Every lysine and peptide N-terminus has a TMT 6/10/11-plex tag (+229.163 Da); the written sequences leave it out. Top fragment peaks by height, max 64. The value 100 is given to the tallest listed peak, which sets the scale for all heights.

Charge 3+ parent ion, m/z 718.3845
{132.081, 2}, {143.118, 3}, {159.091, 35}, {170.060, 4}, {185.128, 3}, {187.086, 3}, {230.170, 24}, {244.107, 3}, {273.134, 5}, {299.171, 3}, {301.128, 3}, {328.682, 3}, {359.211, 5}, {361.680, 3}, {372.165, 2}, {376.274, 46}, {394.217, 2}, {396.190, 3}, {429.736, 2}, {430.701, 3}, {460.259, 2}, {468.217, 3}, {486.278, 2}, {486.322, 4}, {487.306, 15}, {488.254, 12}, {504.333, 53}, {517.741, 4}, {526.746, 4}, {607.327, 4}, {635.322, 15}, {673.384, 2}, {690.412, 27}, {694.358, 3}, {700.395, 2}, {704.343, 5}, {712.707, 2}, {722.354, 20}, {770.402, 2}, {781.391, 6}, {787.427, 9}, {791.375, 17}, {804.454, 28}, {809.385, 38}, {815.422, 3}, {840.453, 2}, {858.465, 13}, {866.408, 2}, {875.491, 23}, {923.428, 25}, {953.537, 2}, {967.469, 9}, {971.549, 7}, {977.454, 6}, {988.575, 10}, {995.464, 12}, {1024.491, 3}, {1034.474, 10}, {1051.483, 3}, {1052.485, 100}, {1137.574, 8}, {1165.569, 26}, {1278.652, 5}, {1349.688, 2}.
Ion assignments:
b7 1052.485
y2 504.333
y1 376.274
b5 809.385
immonium W 159.091
y4 804.454
y3 690.412
b8 1165.569
cleaved tag 230.170
y5 875.491
b4 722.354
b5-H2O 791.375
y2-NH3 487.306
b3 635.322
y5-NH3 858.465
b2 488.254
b6 995.464
b7-H2O 1034.474
y6 988.575
a6 967.469
y4-NH3 787.427
a8 1137.574
y6-NH3 971.549
b6-H2O 977.454
a5 781.391
b1 359.211
b9 1278.652
b4-H2O 704.343
internal NW-CO 273.134
y2-H2O 486.322
a3 607.327
a4 694.358
a7 1024.491
internal LA 185.128
internal NW 301.128
internal LAN 299.171
internal WG 244.107
p-NH3^3 712.707
a2 460.259
y6-NH3^2 486.278
y5-NH3^2 429.736
y4-NH3^2 394.217
b10 1349.688
internal ANW 372.165
y3-NH3 673.384
Best hit: EEFSSWGILANWQK (almost certain, 99%)
Mods: only the fixed ones | Chemical formula: C95[13C]8H151N21[15N]2O27 | Theoretical neutral mass: 2152.1359 Da | Precursor mass error: -2.0 ppm | Explained intensity: 89% | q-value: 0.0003

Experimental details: Sample: Drosophila melanogaster. Experimental condition: run type: fraction series; strain: w1118; material: thorax (skeletal muscle), male; mixed conditions: age 1 week and 8 weeks; fraction: 4. Peptides were generated by digestion with trypsin. Instrument used: Orbitrap Fusion. Fragmentation used: HCD.